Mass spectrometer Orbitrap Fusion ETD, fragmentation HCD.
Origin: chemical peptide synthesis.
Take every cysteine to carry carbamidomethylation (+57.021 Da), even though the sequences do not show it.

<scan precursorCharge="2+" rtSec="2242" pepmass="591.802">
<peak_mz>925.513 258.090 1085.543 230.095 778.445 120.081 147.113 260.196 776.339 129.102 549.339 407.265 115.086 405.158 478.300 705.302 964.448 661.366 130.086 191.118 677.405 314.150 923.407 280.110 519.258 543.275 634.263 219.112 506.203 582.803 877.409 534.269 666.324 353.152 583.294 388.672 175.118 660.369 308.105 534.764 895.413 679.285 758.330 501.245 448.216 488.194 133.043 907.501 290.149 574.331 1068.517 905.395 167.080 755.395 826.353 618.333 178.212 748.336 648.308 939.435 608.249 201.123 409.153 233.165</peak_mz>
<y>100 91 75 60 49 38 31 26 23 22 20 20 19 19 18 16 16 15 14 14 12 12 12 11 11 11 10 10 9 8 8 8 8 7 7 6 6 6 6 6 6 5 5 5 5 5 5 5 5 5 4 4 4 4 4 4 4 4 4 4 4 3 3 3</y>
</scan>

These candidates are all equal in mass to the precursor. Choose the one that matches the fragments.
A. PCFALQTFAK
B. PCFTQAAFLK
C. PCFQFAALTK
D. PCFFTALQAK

Which one? B, PCFTQAAFLK. Matching b and y ions: 7 for A, 16 for B, 7 for C and 7 for D.

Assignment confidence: 99%
Fragment annotation: immonium F at 120.081 | y1-H2O at 129.102 | y1-NH3 at 130.086 | immonium C(cam) at 133.043 | y1 at 147.113 | internal AF-CO at 191.118 | internal AF at 219.112 | a2 at 230.095 | b2 at 258.090 | y2 at 260.196 | internal CF-CO at 280.110 | internal AAF at 290.149 | internal CF at 308.105 | b3 at 405.158 | y3 at 407.265 | internal CFT at 409.153 | internal FTQA at 448.216 | y4 at 478.300 | b4-H2O at 488.194 | b4 at 506.203 | y9-H2O++ at 534.269 | y9-NH3++ at 534.764 | y9++ at 543.275 | y5 at 549.339 | precursor-NH3++ at 583.294 | b5 at 634.263 | y6-NH3 at 660.369 | b6 at 705.302 | a7 at 748.336 | b7-H2O at 758.330 | b7 at 776.339 | y7 at 778.445 | a8 at 895.413 | b8-H2O at 905.395 | y8-H2O at 907.501 | b8 at 923.407 | y8 at 925.513 | y9-NH3 at 1068.517 | y9 at 1085.543